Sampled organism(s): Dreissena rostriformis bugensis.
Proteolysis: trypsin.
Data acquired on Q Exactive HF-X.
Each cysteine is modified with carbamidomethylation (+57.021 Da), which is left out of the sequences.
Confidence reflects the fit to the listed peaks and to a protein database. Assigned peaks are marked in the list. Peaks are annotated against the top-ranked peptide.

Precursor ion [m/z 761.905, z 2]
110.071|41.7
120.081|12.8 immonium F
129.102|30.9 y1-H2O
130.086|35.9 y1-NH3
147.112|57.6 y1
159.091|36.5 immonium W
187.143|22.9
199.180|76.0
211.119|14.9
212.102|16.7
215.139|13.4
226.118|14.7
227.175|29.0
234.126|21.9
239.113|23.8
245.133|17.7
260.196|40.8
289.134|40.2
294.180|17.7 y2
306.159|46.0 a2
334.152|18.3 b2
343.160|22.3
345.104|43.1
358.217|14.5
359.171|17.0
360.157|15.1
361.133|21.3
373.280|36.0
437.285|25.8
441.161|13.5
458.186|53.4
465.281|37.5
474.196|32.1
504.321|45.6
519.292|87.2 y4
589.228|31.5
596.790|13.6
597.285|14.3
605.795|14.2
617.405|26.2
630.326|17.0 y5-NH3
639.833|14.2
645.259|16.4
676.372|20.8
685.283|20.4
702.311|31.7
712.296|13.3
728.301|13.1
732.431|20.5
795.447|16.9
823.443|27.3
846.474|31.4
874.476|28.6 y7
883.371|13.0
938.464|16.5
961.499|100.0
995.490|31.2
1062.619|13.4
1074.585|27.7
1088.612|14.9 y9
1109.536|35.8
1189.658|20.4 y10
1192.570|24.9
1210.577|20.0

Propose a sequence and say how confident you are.
1. WFTTLINQPQFK - 0.99

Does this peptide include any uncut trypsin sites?
None present.

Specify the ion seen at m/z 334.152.
m/z 334.152 is due to b2, that is, the first 2 residues (WF), charge 1+.

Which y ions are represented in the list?
y1, y2, y4, y7, y9 and y10.

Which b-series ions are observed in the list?
b2.